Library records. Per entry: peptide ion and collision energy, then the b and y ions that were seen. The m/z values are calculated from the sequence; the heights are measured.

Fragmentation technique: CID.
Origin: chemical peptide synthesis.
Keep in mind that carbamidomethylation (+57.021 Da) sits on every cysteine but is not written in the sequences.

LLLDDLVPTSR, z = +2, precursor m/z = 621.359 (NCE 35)
m=227.175 i=70 <b2>
m=340.259 i=30 <b3>
m=455.286 i=50 <b4>
m=460.251 i=999 <y4>
m=508.275 i=70 <y9(2+)>
m=559.320 i=210 <y5>
m=564.817 i=20 <y10(2+)>
m=570.313 i=70 <b5>
m=672.404 i=70 <y6>
m=683.397 i=100 <b6>
m=782.466 i=529 <b7>
m=787.431 i=70 <y7>
m=902.458 i=150 <y8>
m=1015.542 i=230 <y9>

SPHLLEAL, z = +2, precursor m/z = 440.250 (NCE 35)
m=132.102 i=170 <y1>
m=185.092 i=20 <b2>
m=203.139 i=310 <y2>
m=322.151 i=20 <b3>
m=332.182 i=80 <y3>
m=339.184 i=20 <b6(2+)>
m=374.703 i=430 <b7(2+)>
m=396.734 i=10 <y7(2+)>
m=548.319 i=190 <b5>
m=558.350 i=20 <y5>
m=677.362 i=559 <b6>
m=695.409 i=10 <y6>
m=748.399 i=999 <b7>

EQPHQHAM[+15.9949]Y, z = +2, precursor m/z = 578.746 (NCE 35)
m=258.108 i=110 <b2>
m=329.117 i=230 <y2>
m=400.154 i=190 <y3>
m=401.669 i=160 <y6(2+)>
m=414.691 i=30 <b7(2+)>
m=450.195 i=889 <y7(2+)>
m=488.209 i=559 <b8(2+)>
m=514.224 i=80 <y8(2+)>
m=537.213 i=629 <y4>
m=665.271 i=180 <y5>
m=757.338 i=90 <b6>
m=828.375 i=40 <b7>
m=899.383 i=999 <y7>

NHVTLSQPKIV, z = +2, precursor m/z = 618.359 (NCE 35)
m=231.170 i=30 <y2>
m=252.109 i=160 <b2>
m=351.178 i=150 <b3>
m=359.265 i=20 <y3>
m=390.704 i=20 <b7(2+)>
m=439.230 i=30 <b8(2+)>
m=452.225 i=40 <b4>
m=456.318 i=230 <y4>
m=492.808 i=10 <y9(2+)>
m=503.277 i=90 <b9(2+)>
m=559.819 i=999 <b10(2+)>
m=561.338 i=130 <y10(2+)>
m=565.309 i=110 <b5>
m=584.377 i=40 <y5>
m=652.341 i=50 <b6>
m=671.409 i=90 <y6>
m=780.400 i=250 <b7>
m=784.493 i=50 <y7>
m=877.453 i=20 <b8>
m=885.540 i=280 <y8>
m=984.609 i=300 <y9>
m=1005.548 i=80 <b9>

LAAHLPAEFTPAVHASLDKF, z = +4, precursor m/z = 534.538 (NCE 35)
m=166.086 i=50 <y1>
m=185.128 i=20 <b2>
m=294.181 i=30 <y2>
m=302.184 i=10 <b6(2+)>
m=337.703 i=40 <b7(2+)>
m=362.198 i=280 <y10(3+)>
m=393.224 i=50 <b4>
m=395.880 i=150 <y11(3+)>
m=402.224 i=170 <b8(2+)>
m=409.208 i=40 <y3>
m=444.903 i=150 <y12(3+)>
m=458.748 i=40 <y8(2+)>
m=475.758 i=220 <b9(2+)>
m=485.930 i=50 <b14(3+)>
m=487.917 i=30 <y13(3+)>
m=494.267 i=40 <y9(2+)>
m=506.309 i=100 <b5>
m=509.609 i=20 <b15(3+)>
m=511.596 i=40 <y14(3+)>
m=522.292 i=40 <y4>
m=526.282 i=150 <b10(2+)>
m=538.619 i=20 <b16(3+)>
m=542.793 i=929 <y10(2+)>
m=543.947 i=999 <y15(3+)>
m=576.314 i=40 <b17(3+)>
m=581.642 i=30 <y16(3+)>
m=593.317 i=350 <y11(2+)>
m=603.361 i=30 <b6>
m=609.324 i=80 <y5>
m=610.327 i=30 <b12(2+)>
m=627.328 i=20 <y17(3+)>
m=657.355 i=190 <b19(3+)>
m=659.861 i=30 <b13(2+)>
m=666.851 i=579 <y12(2+)>
m=674.398 i=250 <b7>
m=680.361 i=60 <y6>
m=728.391 i=20 <b14(2+)>
m=731.372 i=120 <y13(2+)>
m=766.891 i=40 <y14(2+)>
m=803.441 i=200 <b8>
m=807.425 i=20 <b16(2+)>
m=815.417 i=40 <y15(2+)>
m=817.420 i=40 <y7>
m=863.967 i=10 <b17(2+)>
m=916.489 i=10 <y8>
m=921.481 i=20 <b18(2+)>
m=950.509 i=70 <b9>
m=1051.557 i=30 <b10>

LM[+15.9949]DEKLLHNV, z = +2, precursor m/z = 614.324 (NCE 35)
m=232.129 i=170 <y2>
m=261.127 i=130 <b2>
m=369.188 i=360 <y3>
m=376.154 i=170 <b3>
m=426.751 i=20 <y7(2+)>
m=430.233 i=20 <b7(2+)>
m=482.272 i=140 <y4>
m=484.264 i=170 <y8(2+)>
m=498.763 i=619 <b8(2+)>
m=505.196 i=140 <b4>
m=555.784 i=999 <b9(2+)>
m=557.782 i=300 <y9(2+)>
m=595.356 i=150 <y5>
m=633.291 i=50 <b5>
m=723.451 i=220 <y6>
m=746.375 i=150 <b6>
m=852.494 i=200 <y7>
m=859.459 i=380 <b7>
m=967.521 i=529 <y8>
m=996.518 i=420 <b8>

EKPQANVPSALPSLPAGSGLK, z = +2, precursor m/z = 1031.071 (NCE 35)
m=461.272 i=20 <y5>
m=483.256 i=20 <b4>
m=511.767 i=30 <b10(2+)>
m=554.293 i=20 <b5>
m=629.362 i=230 <y7>
m=668.336 i=20 <b6>
m=742.446 i=40 <y8>
m=767.405 i=160 <b7>
m=829.478 i=20 <y9>
m=902.502 i=539 <y19(2+)>
m=926.531 i=490 <y10>
m=951.489 i=10 <b9>
m=958.018 i=10 <b20(2+)>
m=966.549 i=60 <y20(2+)>
m=1022.527 i=509 <b10>
m=1039.615 i=60 <y11>
m=1110.652 i=30 <y12>
m=1135.611 i=190 <b11>
m=1197.684 i=20 <y13>
m=1294.737 i=999 <y14>
m=1393.805 i=70 <y15>
m=1432.779 i=100 <b14>
m=1507.848 i=70 <y16>
m=1578.885 i=40 <y17>

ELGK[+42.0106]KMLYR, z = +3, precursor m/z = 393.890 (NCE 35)
m=169.595 i=10 <y2(2+)>
m=175.119 i=20 <y1>
m=226.137 i=90 <y3(2+)>
m=243.134 i=20 <b2>
m=291.657 i=150 <y4(2+)>
m=300.155 i=10 <b3>
m=338.182 i=949 <y2>
m=355.705 i=999 <y5(2+)>
m=365.202 i=10 <b6(2+)>
m=440.757 i=100 <y6(2+)>
m=451.266 i=819 <y3>
m=469.268 i=779 <y7(2+)>
m=582.307 i=120 <y4>

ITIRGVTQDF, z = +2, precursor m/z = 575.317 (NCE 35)
m=166.086 i=30 <y1>
m=215.139 i=70 <b2>
m=281.113 i=190 <y2>
m=409.172 i=130 <y3>
m=411.709 i=30 <y7(2+)>
m=435.264 i=70 <b8(2+)>
m=468.251 i=60 <y8(2+)>
m=484.324 i=300 <b4>
m=492.777 i=999 <b9(2+)>
m=510.219 i=380 <y4>
m=518.775 i=60 <y9(2+)>
m=541.346 i=40 <b5>
m=609.288 i=20 <y5>
m=640.414 i=539 <b6>
m=666.309 i=90 <y6>
m=741.462 i=290 <b7>
m=822.410 i=80 <y7>
m=869.520 i=460 <b8>
m=935.495 i=160 <y8>
m=984.547 i=220 <b9>
m=1036.542 i=30 <y9>

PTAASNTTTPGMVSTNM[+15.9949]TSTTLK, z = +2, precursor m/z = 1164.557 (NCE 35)
m=428.214 i=10 <b5>
m=462.292 i=10 <y4>
m=542.257 i=20 <b6>
m=549.324 i=20 <y5>
m=643.305 i=10 <b7>
m=650.372 i=20 <y6>
m=744.352 i=30 <b8>
m=792.884 i=20 <y15(2+)>
m=797.407 i=30 <y7>
m=845.400 i=90 <b9>
m=911.450 i=40 <y8>
m=994.469 i=10 <y19(2+)>
m=999.474 i=20 <b11>
m=1012.498 i=50 <y9>
m=1029.988 i=10 <y20(2+)>
m=1099.530 i=260 <y10>
m=1116.030 i=10 <y22(2+)>
m=1130.515 i=30 <b12>
m=1198.598 i=110 <y11>
m=1229.583 i=80 <b13>
m=1316.615 i=20 <b14>
m=1329.639 i=10 <y12>
m=1386.660 i=40 <y13>
m=1483.713 i=999 <y14>
m=1584.761 i=150 <y15>
m=1685.808 i=90 <y16>
m=1786.856 i=40 <y17>
m=1866.821 i=10 <b19>
m=1900.899 i=20 <y18>
m=1987.931 i=20 <y19>

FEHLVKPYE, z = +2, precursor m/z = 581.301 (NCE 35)
m=277.118 i=20 <b2>
m=311.124 i=30 <y2>
m=408.177 i=200 <y3>
m=414.177 i=160 <b3>
m=443.245 i=999 <y7(2+)>
m=507.774 i=240 <b8(2+)>
m=527.261 i=150 <b4>
m=536.271 i=170 <y4>
m=626.330 i=200 <b5>
m=635.340 i=220 <y5>
m=748.424 i=180 <y6>
m=754.425 i=50 <b6>
m=885.483 i=80 <y7>
m=1014.541 i=40 <b8>

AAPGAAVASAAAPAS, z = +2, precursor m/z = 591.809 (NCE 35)
m=240.134 i=20 <b3>
m=274.140 i=480 <y3>
m=345.177 i=320 <y4>
m=368.193 i=50 <b5>
m=416.214 i=80 <y5>
m=439.230 i=60 <b6>
m=487.251 i=110 <y6>
m=538.298 i=390 <b7>
m=574.283 i=280 <y7>
m=609.336 i=200 <b8>
m=645.320 i=350 <y8>
m=696.367 i=110 <b9>
m=744.389 i=60 <y9>
m=767.405 i=130 <b10>
m=815.426 i=60 <y10>
m=838.442 i=599 <b11>
m=909.479 i=999 <b12>
m=1006.532 i=10 <b13>
m=1077.569 i=20 <b14>